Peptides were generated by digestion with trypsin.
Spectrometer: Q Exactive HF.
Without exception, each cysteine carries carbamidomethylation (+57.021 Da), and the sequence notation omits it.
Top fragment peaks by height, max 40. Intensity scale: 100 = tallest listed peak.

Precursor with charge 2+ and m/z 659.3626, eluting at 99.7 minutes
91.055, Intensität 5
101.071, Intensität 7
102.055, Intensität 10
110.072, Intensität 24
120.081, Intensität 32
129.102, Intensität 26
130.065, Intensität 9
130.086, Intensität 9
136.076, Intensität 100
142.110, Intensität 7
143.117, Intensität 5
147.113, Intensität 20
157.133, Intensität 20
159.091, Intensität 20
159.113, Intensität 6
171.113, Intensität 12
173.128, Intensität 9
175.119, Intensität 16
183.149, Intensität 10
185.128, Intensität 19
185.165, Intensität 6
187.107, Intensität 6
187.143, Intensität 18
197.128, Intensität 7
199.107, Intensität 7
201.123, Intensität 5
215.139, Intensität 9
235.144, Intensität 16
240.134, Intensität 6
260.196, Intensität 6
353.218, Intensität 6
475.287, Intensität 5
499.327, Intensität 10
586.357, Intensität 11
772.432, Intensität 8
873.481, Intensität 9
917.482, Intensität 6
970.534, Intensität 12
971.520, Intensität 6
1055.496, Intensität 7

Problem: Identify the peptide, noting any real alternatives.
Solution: ALYPTWSPAAIK, probability 99%

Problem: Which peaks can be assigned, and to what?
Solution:
y1-H2O	129.102
y1-NH3	130.086
imm. Y	136.076
y1	147.113
a2	157.133
imm. W	159.091
internal PT-CO	171.113
b2	185.128
internal PT	199.107
internal PAA	240.134
y2	260.196
internal PAAI	353.218
y5	499.327
y6	586.357
y7	772.432
y8	873.481
y9	970.534